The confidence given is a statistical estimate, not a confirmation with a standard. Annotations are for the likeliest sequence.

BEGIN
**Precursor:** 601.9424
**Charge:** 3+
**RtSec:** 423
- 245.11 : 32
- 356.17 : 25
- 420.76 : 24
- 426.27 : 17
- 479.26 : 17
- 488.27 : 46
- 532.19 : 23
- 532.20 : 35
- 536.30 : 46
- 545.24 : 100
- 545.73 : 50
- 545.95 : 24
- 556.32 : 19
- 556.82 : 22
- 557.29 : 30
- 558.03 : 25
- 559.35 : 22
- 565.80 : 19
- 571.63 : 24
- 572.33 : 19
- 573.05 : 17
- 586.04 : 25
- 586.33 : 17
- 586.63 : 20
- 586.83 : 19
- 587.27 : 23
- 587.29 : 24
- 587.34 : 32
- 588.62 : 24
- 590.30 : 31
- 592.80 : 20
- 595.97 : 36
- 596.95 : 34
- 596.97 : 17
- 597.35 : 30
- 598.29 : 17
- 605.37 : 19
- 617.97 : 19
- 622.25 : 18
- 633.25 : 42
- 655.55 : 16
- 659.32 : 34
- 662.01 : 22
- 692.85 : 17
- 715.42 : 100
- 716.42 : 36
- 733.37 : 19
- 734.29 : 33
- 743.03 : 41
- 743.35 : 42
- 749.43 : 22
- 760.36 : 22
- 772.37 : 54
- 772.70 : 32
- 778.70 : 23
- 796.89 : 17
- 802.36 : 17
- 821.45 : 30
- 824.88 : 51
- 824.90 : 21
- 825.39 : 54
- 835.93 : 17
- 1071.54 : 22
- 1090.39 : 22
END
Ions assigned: 532.20 y4, 633.25 y5 +T, 734.29 y6 +T, 545.24 y9++ +PEE, 488.27 b4, 245.11 b4++, 587.34 b5 +V, 715.42 b6 +K, 586.63 b10++, 760.36 b13++ +TC[Carbamidomethyl]S, 824.88 b14++ +E, 559.35 a5, 595.97 precursor-H2O+++, 716.42 b6 isotope
Best match: TTREVKPEETTC[Carbamidomethyl]SEH, probability 99%
Modifications: carbamidomethylation on C12
Explained intensity: 32%
Backbone bonds with an ion: 8 of 14
Protein: Mitochondrial import inner membrane translocase subunit Tim9 (TIMM9, Q9Y5J7)
Residues: 37-51
Precursor neutral mass: 1802.805 Da
Cleavage: one end was not made by the enzyme
Residues the ladder does not order: T1-E4, P7-E9, C12-S13

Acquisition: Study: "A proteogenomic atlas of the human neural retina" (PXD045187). Sample organism: Homo sapiens. Conditions of this sample: material: neural retina; clinical group: healthy (no visual impairment). Peptides were produced with chymotrypsin as the protease. The experiment used timsTOF Pro 2 as its mass spectrometer. Fragment tolerance: 0.5 m/z.